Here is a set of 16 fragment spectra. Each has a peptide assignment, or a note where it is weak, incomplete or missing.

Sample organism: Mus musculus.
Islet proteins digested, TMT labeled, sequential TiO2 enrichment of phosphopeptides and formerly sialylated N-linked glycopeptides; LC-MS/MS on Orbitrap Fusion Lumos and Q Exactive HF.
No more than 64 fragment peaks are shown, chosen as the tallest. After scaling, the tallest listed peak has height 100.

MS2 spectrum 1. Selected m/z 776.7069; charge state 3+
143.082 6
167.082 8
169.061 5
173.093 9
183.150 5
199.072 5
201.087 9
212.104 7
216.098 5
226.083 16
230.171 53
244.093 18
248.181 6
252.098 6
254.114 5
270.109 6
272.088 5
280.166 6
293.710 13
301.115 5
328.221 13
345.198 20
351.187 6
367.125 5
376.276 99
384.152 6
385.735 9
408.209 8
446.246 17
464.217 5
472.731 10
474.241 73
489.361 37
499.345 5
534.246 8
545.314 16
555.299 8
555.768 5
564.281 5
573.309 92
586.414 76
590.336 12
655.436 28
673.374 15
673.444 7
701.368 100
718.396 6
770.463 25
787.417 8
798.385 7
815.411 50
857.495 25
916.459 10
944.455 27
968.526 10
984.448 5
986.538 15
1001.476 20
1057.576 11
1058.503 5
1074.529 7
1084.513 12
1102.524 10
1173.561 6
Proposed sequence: (+229.16)-DEVQNEGTAAESDS(+79.97)PLK(+229.16), near certain, 98%
PTMs: a TMT 6/10/11-plex tag on the N-terminus, phosphorylation on S14 and a TMT 6/10/11-plex tag on K17
Calculated mass: 2327.0936 Da
Fragment assignments: y1 (376.276) | y2 (489.361) | y3 (586.414) | y3 2+ (293.710) | y7 (1084.513) | b1 (345.198) | b2 (474.241) | b3 (573.309) | b4 (701.368) | b5 (815.411) | b6 (944.455) | b7 (1001.476) | b8 (1102.524) | b9 (1173.561) | y4-H3PO4 (655.436) | y4-H3PO4 2+ (328.221) | y5-H3PO4 (770.463) | y5-H3PO4 2+ (385.735) | y6-H3PO4 (857.495) | y7-H3PO4 (986.538) | y7-NH3 2+ (534.246) | y8-H3PO4 (1057.576) | b3-H2O (555.299) | b5-NH3 (798.385) | b7-NH3 (984.448) | a2 (446.246) | a3 (545.314) | a4 (673.374) | a5 (787.417) | a6 (916.459) | a8 (1074.529) | int. AA (143.082) | int. TA (173.093) | int. AE (201.087) | int. NE-CO (216.098) | int. NE-H2O (226.083) | int. NE (244.093) | int. NEG (301.115) | whole tag (230.171)

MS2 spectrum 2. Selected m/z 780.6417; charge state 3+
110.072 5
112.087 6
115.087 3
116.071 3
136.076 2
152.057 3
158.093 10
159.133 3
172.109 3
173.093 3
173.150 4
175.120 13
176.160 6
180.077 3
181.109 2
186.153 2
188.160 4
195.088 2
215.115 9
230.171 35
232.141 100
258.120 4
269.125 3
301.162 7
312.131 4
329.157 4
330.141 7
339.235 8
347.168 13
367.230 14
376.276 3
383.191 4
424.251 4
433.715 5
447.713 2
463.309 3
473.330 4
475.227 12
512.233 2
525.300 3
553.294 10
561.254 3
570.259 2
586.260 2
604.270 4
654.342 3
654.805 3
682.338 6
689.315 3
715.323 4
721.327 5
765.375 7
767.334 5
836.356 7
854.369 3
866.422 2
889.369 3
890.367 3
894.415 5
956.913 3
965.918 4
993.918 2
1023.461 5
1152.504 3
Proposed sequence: unassigned

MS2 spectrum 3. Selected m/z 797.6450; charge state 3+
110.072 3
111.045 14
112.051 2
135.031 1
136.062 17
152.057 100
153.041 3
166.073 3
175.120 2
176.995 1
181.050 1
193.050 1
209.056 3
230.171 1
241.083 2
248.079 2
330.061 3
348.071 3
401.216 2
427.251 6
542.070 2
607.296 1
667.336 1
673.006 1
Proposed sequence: none found

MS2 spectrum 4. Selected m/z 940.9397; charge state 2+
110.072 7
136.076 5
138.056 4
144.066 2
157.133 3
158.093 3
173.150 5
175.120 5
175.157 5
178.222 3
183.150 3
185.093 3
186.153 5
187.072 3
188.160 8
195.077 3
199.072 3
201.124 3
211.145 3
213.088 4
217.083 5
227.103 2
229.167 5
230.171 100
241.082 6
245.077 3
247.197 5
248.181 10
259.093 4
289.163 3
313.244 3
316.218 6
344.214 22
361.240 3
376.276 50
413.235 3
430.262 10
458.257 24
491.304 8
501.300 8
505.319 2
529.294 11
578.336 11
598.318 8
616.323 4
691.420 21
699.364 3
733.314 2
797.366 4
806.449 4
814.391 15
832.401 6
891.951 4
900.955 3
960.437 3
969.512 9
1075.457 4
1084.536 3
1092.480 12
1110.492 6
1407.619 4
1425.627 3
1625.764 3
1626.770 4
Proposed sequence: (+229.16)-NNAST(+79.97)DYDLSDK(+229.16), likely, 75%; or (+229.16)-NNAS(+79.97)TDYDLSDK(+229.16), long shot, 25%
Localization is not certain.
Fragment assignments (top candidate): y1 (376.276) | y2 (491.304) | y3 (578.336) | y4 (691.420) | y5 (806.449) | y6 (969.512) | y7 (1084.536) | b1 (344.214) | b2 (458.257) | b3 (529.294) | b4 (616.323) | b4-H2O (598.318) | b5-H3PO4 (699.364) | b6-H3PO4 (814.391) | b8-H3PO4 (1092.480) | b11-H3PO4 (1407.619) | a1 (316.218) | a2 (430.262) | a3 (501.300) | parent-H3PO4 2+ (891.951) | int. LS (201.124) | imm. Y (136.076) | whole tag (230.171)

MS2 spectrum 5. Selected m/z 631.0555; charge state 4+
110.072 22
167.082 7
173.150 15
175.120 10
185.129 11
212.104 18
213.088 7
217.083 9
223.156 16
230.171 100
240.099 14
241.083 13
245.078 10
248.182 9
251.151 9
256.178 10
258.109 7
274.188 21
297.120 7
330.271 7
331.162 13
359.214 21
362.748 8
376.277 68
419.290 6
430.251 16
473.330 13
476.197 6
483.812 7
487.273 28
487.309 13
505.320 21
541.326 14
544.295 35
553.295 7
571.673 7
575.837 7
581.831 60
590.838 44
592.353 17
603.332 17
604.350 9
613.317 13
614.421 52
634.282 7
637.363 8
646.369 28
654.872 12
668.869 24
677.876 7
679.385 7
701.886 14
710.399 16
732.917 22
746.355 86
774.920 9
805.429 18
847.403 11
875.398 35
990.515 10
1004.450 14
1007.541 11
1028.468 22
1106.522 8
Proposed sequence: (+229.16)-EAGGSDEEQEK(+229.16)GS(+79.97)SSEK(+229.16), very likely, 90%; or (+229.16)-EAGGSDEEQEK(+229.16)GSS(+79.97)SEK(+229.16), long shot, 10%
Localization is not certain.
PTMs: a TMT 6/10/11-plex tag on the N-terminus, a TMT 6/10/11-plex tag on K11, phosphorylation on S13 and a TMT 6/10/11-plex tag on K17
Calculated mass: 2520.1837 Da
Fragment assignments (top candidate): y1 (376.277) | y2 (505.320) | y3 (592.353) | y4 (679.385) | b1 (359.214) | b2 (430.251) | b3 (487.273) | b4 (544.295) | b6 (746.355) | b7 (875.398) | b8 (1004.450) | y2-H2O (487.309) | y6-H3PO4 (805.429) | y8-H3PO4 2+ (646.369) | y9-H3PO4 2+ (710.399) | y10-H3PO4 2+ (774.920) | b5-H2O (613.317) | a7 (847.403) | int. SE (217.083) | int. EQ-H2O (240.099) | int. DE (245.078) | int. EQ (258.109) | whole tag (230.171)

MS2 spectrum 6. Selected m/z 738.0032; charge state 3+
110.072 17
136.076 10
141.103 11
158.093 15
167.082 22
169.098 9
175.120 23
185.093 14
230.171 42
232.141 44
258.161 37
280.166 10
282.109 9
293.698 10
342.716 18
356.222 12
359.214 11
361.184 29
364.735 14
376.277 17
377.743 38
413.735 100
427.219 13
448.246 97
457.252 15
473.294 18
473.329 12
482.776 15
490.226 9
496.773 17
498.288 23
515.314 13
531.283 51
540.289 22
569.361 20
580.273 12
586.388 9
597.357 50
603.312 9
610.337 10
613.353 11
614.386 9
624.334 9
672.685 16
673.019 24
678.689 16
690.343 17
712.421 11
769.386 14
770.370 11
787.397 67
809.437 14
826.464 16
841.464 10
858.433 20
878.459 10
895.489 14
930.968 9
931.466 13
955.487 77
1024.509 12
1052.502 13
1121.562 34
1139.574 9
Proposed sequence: (+229.16)-ERVPDS(+79.97)PS(+79.97)PAPSLEEGR, near certain, 99%
PTMs: a TMT 6/10/11-plex tag on the N-terminus, phosphorylation on S6 and phosphorylation on S8
Calculated mass: 2210.9813 Da
Fragment assignments: y1 (175.120) | y2 (232.141) | y3 (361.184) | y4 (490.226) | y5 (603.312) | y6 (690.343) | y7 (787.397) | y8 (858.433) | y9 (955.487) | b1 (359.214) | b2 (515.314) | b2 2+ (258.161) | b3 (614.386) | b4 2+ (356.222) | b5 (826.464) | b5 2+ (413.735) | y1-NH3 (158.093) | y7-H2O (769.386) | y7-NH3 (770.370) | y10-H3PO4 (1024.509) | y11-H3PO4 (1121.562) | b2-NH3 (498.288) | b3-NH3 (597.357) | b5-NH3 (809.437) | b6-H3PO4 (895.489) | b6-H3PO4 2+ (448.246) | b7-H3PO4 2+ (496.773) | b8-H3PO4 2+ (580.273) | a3 (586.388) | int. PA-CO (141.103) | int. PS-H2O (167.082) | int. PA (169.098) | int. PS (185.093) | int. PSLE (427.219) | whole tag (230.171)

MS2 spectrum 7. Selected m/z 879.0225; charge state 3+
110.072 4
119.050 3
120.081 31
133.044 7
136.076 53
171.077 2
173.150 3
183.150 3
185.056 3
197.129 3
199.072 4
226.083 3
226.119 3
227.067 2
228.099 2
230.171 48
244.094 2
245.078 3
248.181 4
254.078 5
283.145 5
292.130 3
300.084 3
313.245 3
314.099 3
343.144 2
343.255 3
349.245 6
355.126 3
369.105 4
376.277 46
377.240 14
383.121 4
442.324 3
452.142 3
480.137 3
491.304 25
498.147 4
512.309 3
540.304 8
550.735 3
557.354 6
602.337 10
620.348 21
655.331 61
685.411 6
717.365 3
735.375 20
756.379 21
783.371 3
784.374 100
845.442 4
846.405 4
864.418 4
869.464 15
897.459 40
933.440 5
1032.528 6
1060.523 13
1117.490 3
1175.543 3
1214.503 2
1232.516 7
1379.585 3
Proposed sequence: (+229.16)-FYDEIYFDS(+79.97)DS(+79.97)EDEDK(+229.16), near certain, 98%
PTMs: a TMT 6/10/11-plex tag on the N-terminus, phosphorylation on S9, phosphorylation on S11 and a TMT 6/10/11-plex tag on K16
Calculated mass: 2634.0382 Da
Fragment assignments: y1 (376.277) | y2 (491.304) | y3 (620.348) | y4 (735.375) | y5 (864.418) | b1 (377.240) | b2 (540.304) | b3 (655.331) | b4 (784.374) | b5 (897.459) | b6 (1060.523) | y3-H2O (602.337) | y4-H2O (717.365) | y5-H2O (846.405) | y6-H3PO4 (933.440) | a1 (349.245) | a2 (512.309) | a4 (756.379) | a5 (869.464) | a6 (1032.528) | int. DE-H2O (227.067) | int. DE (245.078) | imm. F (120.081) | imm. Y (136.076) | whole tag (230.171)

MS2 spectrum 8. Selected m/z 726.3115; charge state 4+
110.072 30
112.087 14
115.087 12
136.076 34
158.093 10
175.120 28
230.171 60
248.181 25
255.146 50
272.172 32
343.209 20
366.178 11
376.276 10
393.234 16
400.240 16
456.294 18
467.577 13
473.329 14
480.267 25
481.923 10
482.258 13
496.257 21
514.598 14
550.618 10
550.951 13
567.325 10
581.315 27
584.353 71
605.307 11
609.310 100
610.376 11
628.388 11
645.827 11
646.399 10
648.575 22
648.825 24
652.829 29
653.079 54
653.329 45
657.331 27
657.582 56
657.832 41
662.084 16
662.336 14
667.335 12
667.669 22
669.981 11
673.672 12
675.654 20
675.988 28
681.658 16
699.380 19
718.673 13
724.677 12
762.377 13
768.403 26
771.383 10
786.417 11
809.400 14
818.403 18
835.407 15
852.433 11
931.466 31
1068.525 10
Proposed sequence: (+229.16)-YSEPERPSS(+79.97)RAS(+79.97)HYS(+79.97)DQLAPR, toss-up, 45%; or (+229.16)-YSEPERPS(+79.97)SRAS(+79.97)HYS(+79.97)DQLAPR, long shot, 30%; or (+229.16)-YSEPERPS(+79.97)S(+79.97)RASHYS(+79.97)DQLAPR, long shot, 20%
Localization is not certain.
Fragment assignments (top candidate): y1 (175.120) | y2 (272.172) | y3 (343.209) | y4 (456.294) | y5 (584.353) | y6 (699.380) | b1 (393.234) | b2 (480.267) | b3 (609.310) | b5 (835.407) | b6 2+ (496.257) | y1-NH3 (158.093) | y2-NH3 (255.146) | y5-NH3 (567.325) | y7-H3PO4 (768.403) | y8-H3PO4 (931.466) | y9-H3PO4 (1068.525) | a3 (581.315) | imm. H (110.072) | imm. R-NH3 (112.087) | imm. Y (136.076) | whole tag (230.171)

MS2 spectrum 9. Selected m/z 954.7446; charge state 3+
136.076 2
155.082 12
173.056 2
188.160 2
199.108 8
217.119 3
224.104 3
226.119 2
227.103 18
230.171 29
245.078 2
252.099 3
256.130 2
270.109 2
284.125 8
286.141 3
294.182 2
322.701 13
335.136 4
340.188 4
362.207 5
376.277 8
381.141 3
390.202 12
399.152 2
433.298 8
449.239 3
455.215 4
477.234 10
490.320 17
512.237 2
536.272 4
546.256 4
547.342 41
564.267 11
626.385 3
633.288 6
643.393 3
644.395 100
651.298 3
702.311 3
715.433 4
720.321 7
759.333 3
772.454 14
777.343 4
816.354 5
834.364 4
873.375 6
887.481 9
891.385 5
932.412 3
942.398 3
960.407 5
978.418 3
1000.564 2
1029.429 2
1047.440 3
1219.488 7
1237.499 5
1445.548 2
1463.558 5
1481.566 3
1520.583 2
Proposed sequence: (+229.16)-C(+57.02)SSSS(+79.97)GGGSSGDEDGPELDGAPGGGK(+229.16), likely, 80%; or (+229.16)-C(+57.02)SSS(+79.97)SGGGSSGDEDGPELDGAPGGGK(+229.16), long shot, 10%
Localization is not certain.
Fragment assignments (top candidate): y1 (376.277) | y2 (433.298) | y3 (490.320) | y4 (547.342) | y5 (644.395) | y5 2+ (322.701) | y6 (715.433) | y7 (772.454) | y8 (887.481) | y9 (1000.564) | b1 (390.202) | b2 (477.234) | b3 (564.267) | b4 (651.298) | b3-H2O (546.256) | b4-H2O (633.288) | b5-H3PO4 (720.321) | b6-H3PO4 (777.343) | b7-H3PO4 (834.364) | b8-H3PO4 (891.385) | b9-H3PO4 (978.418) | b12-H3PO4 (1237.499) | b14-H3PO4 (1481.566) | a1 (362.207) | a2 (449.239) | a3 (536.272) | int. GP (155.082) | int. GD (173.056) | int. PE-CO (199.108) | int. GAP (226.119) | int. PE (227.103) | int. DE (245.078) | int. DGP (270.109) | int. GPE (284.125) | int. LDG (286.141) | int. PEL (340.188) | int. EDGP (399.152) | int. PELD (455.215) | int. PELDG (512.237) | whole tag (230.171)

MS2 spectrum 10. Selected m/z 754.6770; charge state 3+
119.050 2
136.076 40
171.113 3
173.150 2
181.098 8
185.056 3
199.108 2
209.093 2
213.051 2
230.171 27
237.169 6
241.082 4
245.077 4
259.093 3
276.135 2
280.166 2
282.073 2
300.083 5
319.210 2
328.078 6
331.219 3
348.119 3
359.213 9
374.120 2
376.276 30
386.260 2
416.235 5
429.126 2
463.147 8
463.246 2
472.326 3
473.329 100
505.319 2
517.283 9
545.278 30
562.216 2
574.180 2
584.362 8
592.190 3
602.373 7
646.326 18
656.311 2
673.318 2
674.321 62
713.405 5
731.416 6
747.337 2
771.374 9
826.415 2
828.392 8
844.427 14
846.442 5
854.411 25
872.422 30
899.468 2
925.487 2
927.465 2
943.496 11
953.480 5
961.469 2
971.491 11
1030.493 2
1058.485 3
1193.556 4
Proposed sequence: (+229.16)-EGEEPTVYS(+79.97)DDEEPK(+229.16), near certain, 98%
PTMs: a TMT 6/10/11-plex tag on the N-terminus, phosphorylation on S9 and a TMT 6/10/11-plex tag on K15
Calculated mass: 2261.0030 Da
Fragment assignments: y1 (376.276) | y2 (473.329) | y2 2+ (237.169) | y3 (602.373) | y4 (731.416) | y5 (846.442) | y6 (961.469) | b1 (359.213) | b2 (416.235) | b3 (545.278) | b4 (674.321) | b5 (771.374) | b6 (872.422) | b7 (971.491) | y3-H2O (584.362) | y4-H2O (713.405) | y7-H3PO4 (1030.493) | y8-H3PO4 (1193.556) | b4-H2O (656.311) | b6-H2O (854.411) | b7-H2O (953.480) | a1 (331.219) | a3 (517.283) | a4 (646.326) | a6 (844.427) | a7 (943.496) | int. PT-CO (171.113) | int. PT-H2O (181.098) | int. PT (199.108) | int. EE-H2O (241.082) | int. DE (245.077) | int. EE (259.093) | int. DEE (374.120) | imm. Y (136.076) | whole tag (230.171)

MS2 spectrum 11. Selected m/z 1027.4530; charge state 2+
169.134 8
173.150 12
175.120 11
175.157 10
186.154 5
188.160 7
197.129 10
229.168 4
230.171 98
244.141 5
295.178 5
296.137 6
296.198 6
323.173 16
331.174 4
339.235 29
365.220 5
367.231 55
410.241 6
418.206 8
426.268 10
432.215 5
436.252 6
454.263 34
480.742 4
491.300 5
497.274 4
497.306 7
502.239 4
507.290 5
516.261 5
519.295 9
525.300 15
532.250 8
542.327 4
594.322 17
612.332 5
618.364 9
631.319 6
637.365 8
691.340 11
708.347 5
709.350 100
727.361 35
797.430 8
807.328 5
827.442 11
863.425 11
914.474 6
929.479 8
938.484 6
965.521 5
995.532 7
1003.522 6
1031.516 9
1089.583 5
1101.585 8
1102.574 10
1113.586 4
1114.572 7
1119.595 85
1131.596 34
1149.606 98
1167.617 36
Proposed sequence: (+229.16)-HSAS(+79.97)DPGPAPVVNSSS(+79.97)R, likely, 70%; or (+229.16)-HSAS(+79.97)DPGPAPVVNSS(+79.97)SR, long shot, 20%; or (+229.16)-HSAS(+79.97)DPGPAPVVNS(+79.97)SSR, long shot, 5%
Localization is not certain.
Fragment assignments (top candidate): y1 (175.120) | b1 (367.231) | b2 (454.263) | b3 (525.300) | b5 (807.328) | y2-H3PO4 (244.141) | y3-H3PO4 (331.174) | y4-H3PO4 (418.206) | y5-H3PO4 (532.250) | y6-H3PO4 (631.319) | y8-H3PO4 (827.442) | y10-H3PO4 (995.532) | y12-H3PO4 (1149.606) | b2-H2O (436.252) | b3-H2O (507.290) | b4-H3PO4 (594.322) | b5-H3PO4 (709.350) | b7-H3PO4 (863.425) | b8-H3PO4 2+ (480.742) | b9-H3PO4 (1031.516) | b9-H3PO4 2+ (516.261) | a1 (339.235) | a2 (426.268) | a3 (497.306) | int. PV-CO (169.134) | int. PV (197.129) | int. PVV (296.198) | int. PGPA (323.173) | int. PAPV (365.220) | int. PVVN (410.241) | int. PVVNS (497.274) | int. PGPAPV (519.295) | whole tag (230.171)

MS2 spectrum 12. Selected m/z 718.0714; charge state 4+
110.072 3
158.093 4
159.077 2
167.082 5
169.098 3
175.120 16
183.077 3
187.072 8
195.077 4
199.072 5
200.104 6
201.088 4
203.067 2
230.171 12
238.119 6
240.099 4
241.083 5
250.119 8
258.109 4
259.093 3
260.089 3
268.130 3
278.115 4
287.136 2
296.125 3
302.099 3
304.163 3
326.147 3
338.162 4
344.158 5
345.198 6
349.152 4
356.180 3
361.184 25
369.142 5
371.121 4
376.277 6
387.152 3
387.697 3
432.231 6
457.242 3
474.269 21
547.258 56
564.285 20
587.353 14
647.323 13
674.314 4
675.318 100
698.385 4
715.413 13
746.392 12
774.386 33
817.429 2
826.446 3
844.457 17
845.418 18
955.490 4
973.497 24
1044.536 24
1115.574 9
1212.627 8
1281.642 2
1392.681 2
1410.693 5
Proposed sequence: (+229.16)-DSDQVAQSDGEES(+79.97)PAAEEQLLGER, very likely, 90%; or (+229.16)-DSDQVAQS(+79.97)DGEESPAAEEQLLGER, long shot, 5%
Localization is not certain.
PTMs: a TMT 6/10/11-plex tag on the N-terminus and phosphorylation on S13
Calculated mass: 2868.2501 Da
Fragment assignments (top candidate): y1 (175.120) | y2 (304.163) | y3 (361.184) | y4 (474.269) | y5 (587.353) | y6 (715.413) | y7 (844.457) | y9 (1044.536) | y10 (1115.574) | y11 (1212.627) | b1 (345.198) | b2 (432.231) | b3 (547.258) | b4 (675.318) | b5 (774.386) | b6 (845.418) | y1-NH3 (158.093) | y2-NH3 (287.136) | y3-NH3 (344.158) | y4-NH3 (457.242) | y6-NH3 (698.385) | y7-H2O (826.446) | y12-H3PO4 (1281.642) | y13-H3PO4 (1410.693) | a4 (647.323) | a5 (746.392) | a6 (817.429) | int. GE-CO (159.077) | int. PA (169.098) | int. AE-H2O (183.077) | int. GE (187.072) | int. AQ (200.104) | int. AE (201.088) | int. SD (203.067) | int. EQ-H2O (240.099) | int. EE-H2O (241.083) | int. EQ (258.109) | int. EE (259.093) | int. SDG (260.089) | int. DGE (302.099) | int. EEQ-H2O (369.142) | int. EEQ (387.152) | whole tag (230.171)

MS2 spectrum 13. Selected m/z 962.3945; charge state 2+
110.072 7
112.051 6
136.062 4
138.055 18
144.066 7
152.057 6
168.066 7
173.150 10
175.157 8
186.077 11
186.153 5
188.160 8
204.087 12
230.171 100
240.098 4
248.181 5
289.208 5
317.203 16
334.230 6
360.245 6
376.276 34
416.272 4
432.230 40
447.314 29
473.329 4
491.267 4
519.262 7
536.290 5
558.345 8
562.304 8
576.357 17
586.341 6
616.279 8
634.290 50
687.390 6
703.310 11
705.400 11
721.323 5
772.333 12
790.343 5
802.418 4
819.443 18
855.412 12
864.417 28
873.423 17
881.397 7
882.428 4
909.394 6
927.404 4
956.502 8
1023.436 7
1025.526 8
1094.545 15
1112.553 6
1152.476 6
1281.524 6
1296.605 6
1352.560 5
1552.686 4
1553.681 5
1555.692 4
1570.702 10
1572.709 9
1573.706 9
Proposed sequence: (+229.16)-SDSDS(+79.97)S(+79.97)HNEEAK(+229.16), near certain, 99%
PTMs: a TMT 6/10/11-plex tag on the N-terminus, phosphorylation on S5, phosphorylation on S6 and a TMT 6/10/11-plex tag on K12
Calculated mass: 1922.7702 Da
Fragment assignments: y1 (376.276) | y2 (447.314) | y3 (576.357) | y4 (705.400) | y5 (819.443) | y6 (956.502) | b1 (317.203) | b2 (432.230) | b3 (519.262) | b4 (634.290) | y3-H2O (558.345) | y4-H2O (687.390) | y5-NH3 (802.418) | y7-H3PO4 (1025.526) | b4-H2O (616.279) | b5-H3PO4 (703.310) | a1 (289.208) | a3 (491.267) | imm. H (110.072) | whole tag (230.171)

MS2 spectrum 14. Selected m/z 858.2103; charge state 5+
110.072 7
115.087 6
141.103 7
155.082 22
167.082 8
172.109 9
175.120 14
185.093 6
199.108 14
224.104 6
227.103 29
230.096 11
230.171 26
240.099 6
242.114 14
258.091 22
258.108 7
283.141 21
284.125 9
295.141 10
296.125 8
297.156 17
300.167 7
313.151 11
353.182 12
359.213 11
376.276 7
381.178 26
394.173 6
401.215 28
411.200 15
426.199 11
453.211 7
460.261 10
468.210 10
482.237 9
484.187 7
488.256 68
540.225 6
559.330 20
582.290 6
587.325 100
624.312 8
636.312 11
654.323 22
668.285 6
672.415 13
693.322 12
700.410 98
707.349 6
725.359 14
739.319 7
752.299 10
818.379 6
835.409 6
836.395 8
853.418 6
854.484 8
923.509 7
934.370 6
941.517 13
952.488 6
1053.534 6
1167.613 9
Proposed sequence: unassigned

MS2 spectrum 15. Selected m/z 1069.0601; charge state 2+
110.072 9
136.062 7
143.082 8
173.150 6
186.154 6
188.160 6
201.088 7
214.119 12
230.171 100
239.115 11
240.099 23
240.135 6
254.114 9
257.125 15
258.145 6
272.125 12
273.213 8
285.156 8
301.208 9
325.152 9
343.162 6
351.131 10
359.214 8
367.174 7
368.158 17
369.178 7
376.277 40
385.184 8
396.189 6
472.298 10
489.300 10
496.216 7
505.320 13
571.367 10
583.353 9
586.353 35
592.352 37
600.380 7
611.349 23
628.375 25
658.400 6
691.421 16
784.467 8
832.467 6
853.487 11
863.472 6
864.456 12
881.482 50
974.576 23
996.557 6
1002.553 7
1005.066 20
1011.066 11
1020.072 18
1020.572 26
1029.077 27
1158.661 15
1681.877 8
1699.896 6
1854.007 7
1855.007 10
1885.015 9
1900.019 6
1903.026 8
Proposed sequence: (+229.16)-AGGGRPSS(+79.97)PSPSVVSEK(+229.16), very likely, 85%; or (+229.16)-AGGGRPS(+79.97)SPSPSVVSEK(+229.16), long shot, 10%
Localization is not certain.
PTMs: a TMT 6/10/11-plex tag on the N-terminus, phosphorylation on S8 and a TMT 6/10/11-plex tag on K17
Calculated mass: 2136.0982 Da
Fragment assignments (top candidate): y1 (376.277) | y2 (505.320) | y3 (592.352) | y4 (691.421) | y7 (974.576) | y9 (1158.661) | b1 (301.208) | b5 (628.375) | b5-NH3 (611.349) | b8-H3PO4 (881.482) | a1 (273.213) | a5 (600.380) | parent-H3PO4 2+ (1020.072) | int. SPS-H2O (254.114) | int. SPS (272.125) | int. PSPS (369.178) | whole tag (230.171) | parent-H3PO4 2+ M+1 (1020.572)

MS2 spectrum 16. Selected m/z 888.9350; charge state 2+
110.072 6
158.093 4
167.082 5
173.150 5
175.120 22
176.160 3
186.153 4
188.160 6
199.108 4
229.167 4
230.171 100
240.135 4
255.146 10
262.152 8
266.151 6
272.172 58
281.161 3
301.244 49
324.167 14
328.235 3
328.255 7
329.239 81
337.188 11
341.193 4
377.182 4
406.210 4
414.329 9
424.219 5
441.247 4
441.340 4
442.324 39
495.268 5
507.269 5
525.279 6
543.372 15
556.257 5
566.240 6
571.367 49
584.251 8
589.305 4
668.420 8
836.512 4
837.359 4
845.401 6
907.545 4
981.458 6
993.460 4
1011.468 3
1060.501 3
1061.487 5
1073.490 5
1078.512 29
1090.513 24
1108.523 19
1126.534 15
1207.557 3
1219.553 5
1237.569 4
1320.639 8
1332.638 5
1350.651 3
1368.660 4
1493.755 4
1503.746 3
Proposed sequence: (+229.16)-VIEPPAASC(+57.02)PSS(+79.97)PR, very likely, 95%
PTMs: a TMT 6/10/11-plex tag on the N-terminus, carbamidomethylation on C9 and phosphorylation on S12
Calculated mass: 1775.8480 Da
Fragment assignments: y1 (175.120) | y2 (272.172) | b1 (329.239) | b2 (442.324) | b3 (571.367) | b4 (668.420) | b6 (836.512) | b7 (907.545) | y1-NH3 (158.093) | y2-NH3 (255.146) | y3-H3PO4 (341.193) | y5-H3PO4 (525.279) | y10-H3PO4 (1011.468) | y11-H3PO4 (1108.523) | y12-H3PO4 (1237.569) | y13-H3PO4 (1350.651) | a1 (301.244) | a2 (414.329) | a3 (543.372) | int. PAA (240.135) | int. PPA (266.151) | int. PPAA (337.188) | int. PPAAS (424.219) | int. PPAASC(+57.02) (584.251) | whole tag (230.171)